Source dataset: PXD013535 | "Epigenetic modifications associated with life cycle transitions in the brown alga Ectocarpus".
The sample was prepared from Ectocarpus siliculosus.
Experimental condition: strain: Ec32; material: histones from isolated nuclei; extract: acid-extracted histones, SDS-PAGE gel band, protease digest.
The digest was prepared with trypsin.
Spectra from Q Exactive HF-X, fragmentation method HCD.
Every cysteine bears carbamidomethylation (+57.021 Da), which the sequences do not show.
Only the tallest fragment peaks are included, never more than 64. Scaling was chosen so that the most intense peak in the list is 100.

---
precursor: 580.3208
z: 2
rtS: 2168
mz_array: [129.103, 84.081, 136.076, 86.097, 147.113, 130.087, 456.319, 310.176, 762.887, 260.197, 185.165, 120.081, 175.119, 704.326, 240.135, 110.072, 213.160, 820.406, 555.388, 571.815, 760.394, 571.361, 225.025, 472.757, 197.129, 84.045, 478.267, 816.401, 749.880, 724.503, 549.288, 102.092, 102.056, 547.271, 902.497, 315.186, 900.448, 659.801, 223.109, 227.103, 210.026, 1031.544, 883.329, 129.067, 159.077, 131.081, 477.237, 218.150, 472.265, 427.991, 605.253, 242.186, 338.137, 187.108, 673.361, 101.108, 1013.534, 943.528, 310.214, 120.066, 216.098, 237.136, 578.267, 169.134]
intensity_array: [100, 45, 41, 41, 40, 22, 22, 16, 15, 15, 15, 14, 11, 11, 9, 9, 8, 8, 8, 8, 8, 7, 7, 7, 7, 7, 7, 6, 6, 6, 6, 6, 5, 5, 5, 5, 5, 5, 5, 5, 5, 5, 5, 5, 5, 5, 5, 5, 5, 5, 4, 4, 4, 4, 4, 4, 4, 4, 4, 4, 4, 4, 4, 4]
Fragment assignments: 147.113 -> y1 +K; 260.197 -> y2 +L; 456.319 -> y4 +PV; 555.388 -> y5 +V; 902.497 -> y7 +EW(diox); 1031.544 -> y8 +E; 605.253 -> b4; 704.326 -> b5 +V; 900.448 -> b7 +PV; 1013.534 -> b8 +L; 129.103 -> y1-H2O; 130.087 -> y1-NH3; 242.186 -> y2-H2O; 240.135 -> b2-H2O; 101.108 -> a1; 571.815 -> prec-NH3 2+; 310.214 -> int PVL; 84.045 -> Imm-E-H2O; 84.081 -> Imm-K-NH3; 86.097 -> Imm-L/I; 102.056 -> Imm-E
Peptide call: KEEW(diox)VPVLK - 0.90
Molecular formula: C54H86N12O16; Monoisotopic mass: 1158.6285 Da; Intensity explained: 54%; Bond coverage: 6 of 8; From protein: Ferredoxin component (Esi_0059_0038, D8LQ48); Location: 47-55; Observed mass: 1158.627 Da